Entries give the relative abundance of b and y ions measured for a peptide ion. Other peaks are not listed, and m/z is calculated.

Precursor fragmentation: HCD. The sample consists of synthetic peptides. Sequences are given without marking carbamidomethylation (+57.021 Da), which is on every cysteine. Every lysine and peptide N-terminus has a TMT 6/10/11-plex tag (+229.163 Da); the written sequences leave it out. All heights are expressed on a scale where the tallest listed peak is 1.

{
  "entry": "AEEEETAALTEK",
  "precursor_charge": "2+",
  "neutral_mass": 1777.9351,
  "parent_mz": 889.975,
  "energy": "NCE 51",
  "Mz": [301.207, 376.276, 430.250, 505.318, 559.292, 606.366, 688.335, 719.450, 817.378, 918.425, 989.462, 1060.500],
  "y": [1.00, 0.34, 0.99, 0.11, 0.80, 0.07, 0.68, 0.03, 0.55, 0.24, 0.09, 0.03],
  "ann": ["b1", "y1", "b2", "y2", "b3", "y3", "b4", "y4", "b5", "b6", "b7", "b8"]
}

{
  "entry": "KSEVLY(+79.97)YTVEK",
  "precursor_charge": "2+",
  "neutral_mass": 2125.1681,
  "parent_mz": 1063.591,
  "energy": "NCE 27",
  "Mz": [376.276, 505.318, 587.428, 604.387, 674.460, 705.434, 803.503, 868.498, 875.957, 902.571, 1111.527, 1224.611, 1258.685, 1323.680, 1539.755, 1621.864, 1750.907],
  "y": [1.00, 0.77, 0.78, 0.25, 0.17, 0.28, 0.44, 0.21, 0.12, 0.26, 0.19, 0.26, 0.17, 0.20, 0.36, 0.19, 0.31],
  "ann": ["y1", "y2", "b1", "y3", "b2", "y4", "b3", "y5", "b10++", "b4", "y6", "y7", "b6", "y8", "y10", "b9", "b10"]
}

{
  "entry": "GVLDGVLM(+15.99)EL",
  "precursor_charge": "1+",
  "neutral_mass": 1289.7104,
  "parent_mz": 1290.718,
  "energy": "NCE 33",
  "Mz": [287.192, 386.260, 408.180, 499.344, 521.264, 614.371, 671.393, 770.461, 883.545, 1030.580, 1159.623],
  "y": [0.07, 0.25, 0.03, 0.23, 0.01, 1.00, 0.37, 0.71, 0.49, 0.08, 0.06],
  "ann": ["b1", "b2", "y3", "b3", "y4", "b4", "b5", "b6", "b7", "b8", "b9"]
}

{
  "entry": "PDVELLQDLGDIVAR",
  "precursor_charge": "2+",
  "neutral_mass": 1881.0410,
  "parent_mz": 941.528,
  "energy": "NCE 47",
  "Mz": [175.119, 246.156, 327.223, 345.224, 372.224, 442.250, 458.309, 541.318, 573.336, 630.357, 670.361, 671.372, 743.441, 783.445, 858.468, 896.529, 1024.588, 1139.615, 1212.695, 1341.737, 1440.806],
  "y": [0.60, 0.12, 0.02, 0.09, 0.02, 1.00, 0.68, 0.20, 0.03, 0.04, 0.57, 0.09, 0.33, 0.38, 0.03, 0.12, 0.02, 0.06, 0.03, 0.02, 0.03],
  "ann": ["y1", "y2", "b1", "y3", "y7++", "b2", "y4", "b3", "y5", "y6", "b4", "y12++", "y7", "b5", "y8", "b6", "b7", "b8", "y11", "y12", "y13"]
}